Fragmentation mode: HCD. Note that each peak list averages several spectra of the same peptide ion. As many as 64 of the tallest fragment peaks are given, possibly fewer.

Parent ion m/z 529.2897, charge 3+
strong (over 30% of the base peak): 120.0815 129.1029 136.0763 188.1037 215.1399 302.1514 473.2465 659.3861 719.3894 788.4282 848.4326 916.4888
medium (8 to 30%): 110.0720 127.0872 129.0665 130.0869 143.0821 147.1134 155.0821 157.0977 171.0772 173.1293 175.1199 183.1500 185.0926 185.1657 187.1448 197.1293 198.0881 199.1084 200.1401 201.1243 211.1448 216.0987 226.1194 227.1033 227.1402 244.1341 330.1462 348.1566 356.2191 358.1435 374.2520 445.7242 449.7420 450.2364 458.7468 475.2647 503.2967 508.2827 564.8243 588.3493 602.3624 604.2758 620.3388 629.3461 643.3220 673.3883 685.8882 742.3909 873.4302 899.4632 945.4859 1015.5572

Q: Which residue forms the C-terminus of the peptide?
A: K = lysine.

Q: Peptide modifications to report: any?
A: None to report.

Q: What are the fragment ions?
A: y1 +K 147.1134, y3 +AR 374.2520, y4 +E 503.2967, y5 +V 602.3624, y6 +G 659.3861, y7 +E 788.4282, y8 +Q 916.4888, y8(2+) 458.7468, y9 +V 1015.5572, y9(2+) 508.2827, y10(2+) +I 564.8243, y11(2+) +E 629.3461, y12(2+) +L 685.8882, b2 +NT 216.0987, y1-H2O 129.1029, y1-NH3 130.0869, y8-NH3 899.4632, y8-H2O(2+) 449.7420, y8-NH3(2+) 450.2364, y11-H2O(2+) 620.3388, b2-H2O 198.0881, a2 188.1037, int. LEI 356.2191

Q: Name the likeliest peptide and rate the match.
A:
- NTLEIVQEGVEARK | 99%

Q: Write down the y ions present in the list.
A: y1, y3, y4, y5, y6, y7, y8, y9, y10, y11 and y12.

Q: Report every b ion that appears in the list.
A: b2.

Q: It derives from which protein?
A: Nitrite reductase (NADH) large subunit (nirB, P08201), residues 209 to 222.